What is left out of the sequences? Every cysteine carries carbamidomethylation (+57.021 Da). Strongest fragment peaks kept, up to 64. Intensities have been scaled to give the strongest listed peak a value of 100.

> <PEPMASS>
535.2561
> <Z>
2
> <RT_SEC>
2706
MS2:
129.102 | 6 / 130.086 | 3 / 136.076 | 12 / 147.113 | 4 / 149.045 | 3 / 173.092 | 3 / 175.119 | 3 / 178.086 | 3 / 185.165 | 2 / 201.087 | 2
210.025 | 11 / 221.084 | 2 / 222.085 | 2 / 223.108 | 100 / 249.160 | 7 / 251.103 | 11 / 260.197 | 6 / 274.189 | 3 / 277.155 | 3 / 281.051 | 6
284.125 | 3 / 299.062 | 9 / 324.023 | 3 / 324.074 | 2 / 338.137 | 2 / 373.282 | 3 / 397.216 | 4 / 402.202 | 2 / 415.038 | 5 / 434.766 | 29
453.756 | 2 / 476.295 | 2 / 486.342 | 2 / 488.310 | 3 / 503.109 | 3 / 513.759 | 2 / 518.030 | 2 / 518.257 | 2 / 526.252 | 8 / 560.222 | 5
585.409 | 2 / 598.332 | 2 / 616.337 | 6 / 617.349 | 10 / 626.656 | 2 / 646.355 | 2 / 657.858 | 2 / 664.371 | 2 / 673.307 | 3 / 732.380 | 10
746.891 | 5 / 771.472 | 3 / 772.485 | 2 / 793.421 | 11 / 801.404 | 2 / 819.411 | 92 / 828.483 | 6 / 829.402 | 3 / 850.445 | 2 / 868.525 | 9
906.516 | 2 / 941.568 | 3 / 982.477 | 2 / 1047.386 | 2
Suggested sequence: SYSDEDLLK
Match confidence: 99%
Modified residues: none
Formula: C46H72N10O19
Error: +0.1 ppm
Matched intensity: 58%
Bonds covered: 8 of 8
Neutral mass: 1068.498 Da
Matched peaks: 129.10 y1-H2O, 130.09 y1-NH3, 136.08 Y immonium, 147.11 y1, 223.11 a2, 251.10 b2, 260.20 y2, 338.14 b3, 373.28 y3, 488.31 y4, 526.25 p-H2O^2, 617.35 y5, 732.38 y6, 801.40 y7-H2O, 819.41 y7, 982.48 y8

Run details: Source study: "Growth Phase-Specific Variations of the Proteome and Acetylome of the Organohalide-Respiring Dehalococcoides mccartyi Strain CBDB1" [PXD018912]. The sample was prepared from Dehalococcoides mccartyi CBDB1. The study examines how the proteome and the lysine acetylome of the organohalide-respiring bacterium Dehalococcoides mccartyi strain CBDB1 change across growth phases when it grows on 1,2,3-trichlorobenzene. Triplicate cultures were harvested in exponential and stationary phase. A second experiment also covered the inoculum and a control culture without electron acceptor, alongside transcript quantification of reductive dehalogenase genes. The peptides come from proteins digested with trypsin.